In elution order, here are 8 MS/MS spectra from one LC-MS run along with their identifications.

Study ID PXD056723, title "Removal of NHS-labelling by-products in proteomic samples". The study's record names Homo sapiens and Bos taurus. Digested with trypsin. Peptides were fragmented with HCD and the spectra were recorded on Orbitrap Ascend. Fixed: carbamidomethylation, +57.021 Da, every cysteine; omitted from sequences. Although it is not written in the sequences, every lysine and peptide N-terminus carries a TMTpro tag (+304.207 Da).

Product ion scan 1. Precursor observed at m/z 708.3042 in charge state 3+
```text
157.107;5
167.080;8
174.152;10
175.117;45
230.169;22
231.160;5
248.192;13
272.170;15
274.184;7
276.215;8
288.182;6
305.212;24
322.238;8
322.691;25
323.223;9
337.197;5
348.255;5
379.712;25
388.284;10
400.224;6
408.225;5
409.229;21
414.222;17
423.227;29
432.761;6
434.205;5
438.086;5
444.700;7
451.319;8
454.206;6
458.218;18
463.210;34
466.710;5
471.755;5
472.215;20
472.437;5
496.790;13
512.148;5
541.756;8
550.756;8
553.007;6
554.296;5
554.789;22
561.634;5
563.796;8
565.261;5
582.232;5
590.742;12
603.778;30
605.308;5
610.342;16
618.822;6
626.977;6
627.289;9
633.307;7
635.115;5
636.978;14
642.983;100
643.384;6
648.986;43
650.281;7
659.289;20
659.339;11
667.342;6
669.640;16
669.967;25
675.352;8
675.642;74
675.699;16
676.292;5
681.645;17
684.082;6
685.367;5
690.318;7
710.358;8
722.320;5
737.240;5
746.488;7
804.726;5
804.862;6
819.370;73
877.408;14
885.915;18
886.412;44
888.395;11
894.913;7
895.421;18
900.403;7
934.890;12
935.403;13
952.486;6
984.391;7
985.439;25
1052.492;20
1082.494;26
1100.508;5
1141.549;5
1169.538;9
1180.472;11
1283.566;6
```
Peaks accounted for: {"175.117": "y1", "722.320": "y6", "819.370": "y7", "1180.472": "y10", "590.742": "y10++", "231.160": "b1++", "288.182": "b2++", "472.215": "b5++", "157.107": "y1-H2O", "888.395": "y8-H3PO4", "444.700": "y8-H3PO4++", "985.439": "y9-H3PO4", "1082.494": "y10-H3PO4", "541.756": "y10-H3PO4++", "582.232": "y10-NH3++", "1169.538": "y11-H3PO4", "1283.566": "y12-H3PO4", "322.691": "b3-H3PO4++", "379.712": "b4-H3PO4++", "423.227": "b5-H3PO4++", "463.210": "b5-H2O++", "471.755": "b6-H3PO4++", "603.778": "b8-H3PO4++", "804.862": "b12-H3PO4++", "675.642": "p-H3PO4+++", "305.212": "intact tag"}
Sequences that fit:
- RNS[Phospho]NSPPS[Phospho]PSSMNQR, 0.95
Theoretical neutral mass: 2121.8989 Da
Explained intensity: 38%

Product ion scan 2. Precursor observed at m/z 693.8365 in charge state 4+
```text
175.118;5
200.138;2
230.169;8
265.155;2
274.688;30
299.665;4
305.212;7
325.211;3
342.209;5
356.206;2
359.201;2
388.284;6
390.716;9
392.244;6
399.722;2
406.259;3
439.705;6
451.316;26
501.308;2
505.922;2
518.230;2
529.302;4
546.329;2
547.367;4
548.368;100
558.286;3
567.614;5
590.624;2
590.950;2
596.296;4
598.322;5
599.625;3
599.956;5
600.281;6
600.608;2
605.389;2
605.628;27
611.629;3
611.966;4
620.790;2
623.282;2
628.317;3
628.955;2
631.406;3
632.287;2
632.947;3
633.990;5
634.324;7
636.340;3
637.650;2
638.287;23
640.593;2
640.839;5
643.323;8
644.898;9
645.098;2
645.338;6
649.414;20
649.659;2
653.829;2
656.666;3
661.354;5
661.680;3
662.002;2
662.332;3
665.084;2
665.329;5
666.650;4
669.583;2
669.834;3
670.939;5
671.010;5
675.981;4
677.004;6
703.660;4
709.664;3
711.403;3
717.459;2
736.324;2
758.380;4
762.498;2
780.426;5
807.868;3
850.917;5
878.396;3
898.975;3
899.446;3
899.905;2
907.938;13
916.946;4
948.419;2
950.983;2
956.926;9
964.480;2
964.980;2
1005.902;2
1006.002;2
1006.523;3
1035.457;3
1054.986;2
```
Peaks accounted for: {"451.316": "y1", "548.368": "y2", "274.688": "y2++", "649.414": "y3", "325.211": "y3++", "762.498": "y4", "898.975": "y13++", "392.244": "b1", "529.302": "b2", "265.155": "b2++", "670.939": "b14+++", "631.406": "y3-H2O", "598.322": "b3-H3PO4", "299.665": "b3-H3PO4++", "711.403": "b4-H3PO4", "356.206": "b4-H3PO4++", "878.396": "b5-H3PO4", "439.705": "b5-H3PO4++", "899.905": "b13-H3PO4++", "956.926": "b14-H3PO4++", "501.308": "a2", "305.212": "intact tag"}
Sequences that fit:
- SHS[Phospho]LS[Phospho]PTHREDGQNITPK, 0.98
Theoretical neutral mass: 2771.3290 Da
Explained intensity: 43%

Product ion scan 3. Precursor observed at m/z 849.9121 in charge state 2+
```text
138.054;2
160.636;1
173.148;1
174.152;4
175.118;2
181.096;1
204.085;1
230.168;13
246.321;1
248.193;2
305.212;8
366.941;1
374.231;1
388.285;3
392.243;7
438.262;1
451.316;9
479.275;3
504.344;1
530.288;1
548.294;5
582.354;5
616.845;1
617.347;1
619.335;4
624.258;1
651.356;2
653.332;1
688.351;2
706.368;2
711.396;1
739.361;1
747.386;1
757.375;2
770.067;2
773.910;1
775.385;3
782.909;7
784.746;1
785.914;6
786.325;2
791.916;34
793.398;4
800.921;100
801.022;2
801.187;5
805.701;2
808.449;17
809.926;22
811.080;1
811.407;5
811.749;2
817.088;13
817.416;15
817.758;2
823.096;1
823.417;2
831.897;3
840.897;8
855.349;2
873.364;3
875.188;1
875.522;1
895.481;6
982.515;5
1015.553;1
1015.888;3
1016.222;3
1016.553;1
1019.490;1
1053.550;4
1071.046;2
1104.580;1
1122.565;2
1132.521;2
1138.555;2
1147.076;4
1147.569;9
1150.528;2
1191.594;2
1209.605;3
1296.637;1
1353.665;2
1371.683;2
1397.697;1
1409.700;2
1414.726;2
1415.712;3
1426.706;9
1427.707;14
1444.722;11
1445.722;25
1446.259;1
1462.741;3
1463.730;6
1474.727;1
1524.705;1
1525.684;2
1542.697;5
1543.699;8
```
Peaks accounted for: {"451.316": "y1", "582.354": "y2", "711.396": "y3", "808.449": "y4", "895.481": "y5", "982.515": "y6", "1053.550": "y7", "392.243": "b1", "479.275": "b2", "1122.565": "y8-H3PO4", "1209.605": "y9-H3PO4", "548.294": "b3-H3PO4", "619.335": "b4-H3PO4", "706.368": "b5-H3PO4", "786.325": "b5-H2O", "793.398": "b6-H3PO4", "873.364": "b6-H2O", "1019.490": "b8-H3PO4", "1150.528": "b9-H3PO4", "800.921": "p-H3PO4++", "840.897": "p-H2O++", "305.212": "intact tag"}
Sequences that fit:
- SSS[Phospho]ASSPEMK, 0.98
Theoretical neutral mass: 1697.8192 Da
Explained intensity: 39%

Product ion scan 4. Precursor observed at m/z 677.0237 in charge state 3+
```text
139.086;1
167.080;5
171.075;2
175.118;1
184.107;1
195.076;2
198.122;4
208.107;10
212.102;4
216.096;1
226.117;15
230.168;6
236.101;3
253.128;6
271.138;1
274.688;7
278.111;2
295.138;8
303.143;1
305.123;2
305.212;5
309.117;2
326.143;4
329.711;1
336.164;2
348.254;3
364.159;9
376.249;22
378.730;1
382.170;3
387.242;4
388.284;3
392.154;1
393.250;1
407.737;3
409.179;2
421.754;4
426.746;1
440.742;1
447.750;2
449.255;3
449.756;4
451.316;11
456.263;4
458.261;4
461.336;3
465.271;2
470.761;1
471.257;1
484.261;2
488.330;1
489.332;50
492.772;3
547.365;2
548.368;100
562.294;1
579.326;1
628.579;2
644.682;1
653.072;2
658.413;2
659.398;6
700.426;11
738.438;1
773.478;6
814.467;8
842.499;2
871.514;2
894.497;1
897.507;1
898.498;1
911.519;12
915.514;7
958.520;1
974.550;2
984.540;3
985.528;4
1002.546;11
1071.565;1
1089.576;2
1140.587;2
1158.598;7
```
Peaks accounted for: {"451.316": "y1", "548.368": "y2", "274.688": "y2++", "773.478": "y4", "387.242": "y4++", "376.249": "b1", "489.332": "b2", "700.426": "b4", "814.467": "b5", "915.514": "b6", "1002.546": "b7", "1089.576": "b8", "658.413": "y3-H2O", "659.398": "y3-NH3", "378.730": "y4-NH3++", "842.499": "y5-H3PO4", "421.754": "y5-H3PO4++", "465.271": "y6-H3PO4++", "897.507": "b6-H2O", "984.540": "b7-H2O", "985.528": "b7-NH3", "1071.565": "b8-H2O", "1158.598": "b9-H3PO4", "348.254": "a1", "461.336": "a2", "974.550": "a7", "184.107": "internal PN-CO", "198.122": "internal PQ-CO", "212.102": "internal PN", "216.096": "internal NT", "226.117": "internal PQ", "326.143": "internal PNN", "305.212": "intact tag"}
Sequences that fit:
- ALPNNTSSS[Phospho]PQPK, 0.99
Theoretical neutral mass: 2028.0538 Da
Explained intensity: 70%

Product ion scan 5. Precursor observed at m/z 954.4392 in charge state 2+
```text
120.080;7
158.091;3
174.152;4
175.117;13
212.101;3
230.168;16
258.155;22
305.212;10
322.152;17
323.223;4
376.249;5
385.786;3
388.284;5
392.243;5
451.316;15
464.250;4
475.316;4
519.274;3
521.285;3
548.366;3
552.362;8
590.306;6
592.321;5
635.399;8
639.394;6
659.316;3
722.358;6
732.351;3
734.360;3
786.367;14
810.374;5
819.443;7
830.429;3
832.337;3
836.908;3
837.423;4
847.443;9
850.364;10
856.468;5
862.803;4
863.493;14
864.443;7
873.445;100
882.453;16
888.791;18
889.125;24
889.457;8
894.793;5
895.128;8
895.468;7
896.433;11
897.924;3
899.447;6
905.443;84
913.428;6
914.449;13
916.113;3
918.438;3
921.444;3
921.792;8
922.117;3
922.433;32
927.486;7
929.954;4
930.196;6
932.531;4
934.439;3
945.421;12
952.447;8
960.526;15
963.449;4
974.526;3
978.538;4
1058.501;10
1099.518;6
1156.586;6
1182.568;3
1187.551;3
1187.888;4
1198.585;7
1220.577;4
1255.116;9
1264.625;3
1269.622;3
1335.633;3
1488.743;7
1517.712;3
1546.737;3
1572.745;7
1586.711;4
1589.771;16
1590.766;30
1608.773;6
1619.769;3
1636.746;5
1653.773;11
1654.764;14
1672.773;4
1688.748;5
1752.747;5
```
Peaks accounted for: {"175.117": "y1", "322.152": "y2", "850.364": "y7", "963.449": "y8", "1220.577": "y11", "392.243": "b1", "521.285": "b2", "832.337": "b5", "945.421": "b6", "1058.501": "b7", "1586.711": "b12", "158.091": "y1-NH3", "258.155": "y2-CH4SO", "786.367": "y7-CH4SO", "899.447": "y8-CH4SO", "1156.586": "y11-CH4SO", "590.306": "b3-H3PO4", "734.360": "b5-H3PO4", "847.443": "b6-H3PO4", "960.526": "b7-H3PO4", "1488.743": "b12-H3PO4", "905.443": "p-H3PO4++", "922.433": "p-CH4SO++", "305.212": "intact tag"}
Sequences that fit:
- SES[Phospho]SGILPNTTDM[Oxidation]R, 0.95
Theoretical neutral mass: 1906.8668 Da
Explained intensity: 34%

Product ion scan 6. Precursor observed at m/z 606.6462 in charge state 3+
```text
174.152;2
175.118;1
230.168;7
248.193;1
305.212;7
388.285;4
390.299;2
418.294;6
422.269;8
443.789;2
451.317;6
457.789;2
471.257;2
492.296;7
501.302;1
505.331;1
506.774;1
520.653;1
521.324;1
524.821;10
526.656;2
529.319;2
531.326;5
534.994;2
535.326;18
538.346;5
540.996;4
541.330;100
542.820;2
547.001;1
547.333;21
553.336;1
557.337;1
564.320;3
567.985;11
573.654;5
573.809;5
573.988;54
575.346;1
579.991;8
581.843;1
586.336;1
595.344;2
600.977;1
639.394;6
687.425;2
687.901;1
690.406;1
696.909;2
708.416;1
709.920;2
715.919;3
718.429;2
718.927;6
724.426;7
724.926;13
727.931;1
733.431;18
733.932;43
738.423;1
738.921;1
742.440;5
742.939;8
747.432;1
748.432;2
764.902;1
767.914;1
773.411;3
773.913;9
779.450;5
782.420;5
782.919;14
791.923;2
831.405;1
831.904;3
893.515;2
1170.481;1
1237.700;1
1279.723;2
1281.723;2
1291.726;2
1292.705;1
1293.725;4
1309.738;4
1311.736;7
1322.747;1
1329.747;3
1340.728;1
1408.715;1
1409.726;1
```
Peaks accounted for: {"451.317": "y1", "538.346": "y2", "639.394": "y3", "573.809": "y7++", "418.294": "b1", "505.331": "b2", "471.257": "b5++", "506.774": "b6++", "521.324": "y2-NH3", "708.416": "y4-H3PO4", "779.450": "y5-H3PO4", "524.821": "y7-H3PO4++", "687.425": "b4-H3PO4", "422.269": "b5-H3PO4++", "457.789": "b6-H3PO4++", "390.299": "a1", "573.988": "p-H3PO4+++", "600.977": "p-NH3+++", "305.212": "intact tag"}
Sequences that fit:
- LSS[Phospho]LRAS[Phospho]TSK, 0.90
Theoretical neutral mass: 1816.9346 Da
Explained intensity: 23%

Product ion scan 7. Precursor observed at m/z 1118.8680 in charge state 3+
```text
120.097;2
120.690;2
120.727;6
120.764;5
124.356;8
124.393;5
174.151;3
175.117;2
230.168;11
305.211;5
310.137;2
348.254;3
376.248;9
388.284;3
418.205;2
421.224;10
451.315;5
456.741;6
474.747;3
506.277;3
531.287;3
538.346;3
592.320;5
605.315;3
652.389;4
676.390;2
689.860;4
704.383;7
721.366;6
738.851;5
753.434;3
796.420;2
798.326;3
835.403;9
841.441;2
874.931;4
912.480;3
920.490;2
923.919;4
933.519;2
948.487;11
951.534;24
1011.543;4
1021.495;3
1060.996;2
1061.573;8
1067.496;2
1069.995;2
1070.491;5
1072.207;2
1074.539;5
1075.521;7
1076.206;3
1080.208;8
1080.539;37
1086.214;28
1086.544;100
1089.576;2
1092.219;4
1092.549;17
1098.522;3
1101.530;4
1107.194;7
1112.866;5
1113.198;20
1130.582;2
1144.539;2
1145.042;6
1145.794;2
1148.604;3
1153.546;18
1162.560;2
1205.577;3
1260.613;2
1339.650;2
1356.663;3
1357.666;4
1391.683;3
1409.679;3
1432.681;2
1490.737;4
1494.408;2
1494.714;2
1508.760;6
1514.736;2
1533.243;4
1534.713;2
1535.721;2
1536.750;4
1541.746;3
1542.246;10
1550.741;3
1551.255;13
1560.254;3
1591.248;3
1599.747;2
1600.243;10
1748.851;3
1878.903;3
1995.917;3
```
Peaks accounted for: {"451.315": "y1", "538.346": "y2", "652.389": "y3", "753.434": "y4", "951.534": "y6", "738.851": "y10++", "923.919": "y14++", "376.248": "b1", "592.320": "b3", "721.366": "b4", "835.403": "b5", "948.487": "b6", "1061.573": "b7", "1148.604": "b8", "1508.760": "b12", "1878.903": "b16", "1075.521": "b18++", "933.519": "y6-H2O", "689.860": "y10-H3PO4++", "1748.851": "y14-H3PO4", "874.931": "y14-H3PO4++", "1098.522": "y19-H3PO4++", "1130.582": "b8-H2O", "1391.683": "b11-H2O", "1153.546": "b20-H3PO4++", "348.254": "a1", "920.490": "a6", "1086.214": "p-H3PO4+++", "1112.866": "p-H2O+++", "1113.198": "p-NH3+++", "305.211": "intact tag", "1086.544": "p-H3PO4+++ iso1"}
Sequences that fit:
- ASEENLLSSSSVPSADRDSS[Phospho]PTTNSK, 0.95
- ASEENLLSSSSVPSADRDS[Phospho]SPTTNSK, 0.05
Same sequence; the site is what is uncertain.
Theoretical neutral mass: 3353.6121 Da
Explained intensity: 51%

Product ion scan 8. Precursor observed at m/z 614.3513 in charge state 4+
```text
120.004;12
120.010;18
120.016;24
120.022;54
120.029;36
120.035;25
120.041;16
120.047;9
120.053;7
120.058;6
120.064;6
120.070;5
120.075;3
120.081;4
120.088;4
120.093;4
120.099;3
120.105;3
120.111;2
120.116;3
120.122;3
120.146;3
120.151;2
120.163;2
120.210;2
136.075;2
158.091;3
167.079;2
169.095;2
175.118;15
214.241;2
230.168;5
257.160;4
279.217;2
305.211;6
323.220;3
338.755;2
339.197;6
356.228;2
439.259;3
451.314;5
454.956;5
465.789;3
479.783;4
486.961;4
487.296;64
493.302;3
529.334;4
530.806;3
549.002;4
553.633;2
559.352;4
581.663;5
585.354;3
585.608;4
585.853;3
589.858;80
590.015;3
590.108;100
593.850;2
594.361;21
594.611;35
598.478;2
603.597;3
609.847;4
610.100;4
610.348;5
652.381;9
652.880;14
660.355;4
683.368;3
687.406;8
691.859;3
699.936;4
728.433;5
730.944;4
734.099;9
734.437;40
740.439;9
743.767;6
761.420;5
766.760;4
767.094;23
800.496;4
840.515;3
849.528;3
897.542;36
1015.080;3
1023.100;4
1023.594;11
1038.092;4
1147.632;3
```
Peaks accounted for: {"175.118": "y1", "559.352": "y5", "687.406": "y6", "800.496": "y7", "897.542": "y8", "339.197": "b3++", "479.783": "b6++", "158.091": "y1-NH3", "257.160": "y2-NH3", "356.228": "y3-NH3", "699.936": "y10-H3PO4++", "840.515": "y13-H3PO4++", "660.355": "b3-NH3", "589.858": "p-H3PO4++++", "609.847": "p-H2O++++", "610.100": "p-NH3++++", "305.211": "intact tag", "590.108": "p-H3PO4++++ iso1", "610.348": "p-NH3++++ iso1"}
Sequences that fit:
- ERSPALKS[Phospho]PLQSVVVR, 0.90
Theoretical neutral mass: 2453.4016 Da
Explained intensity: 32%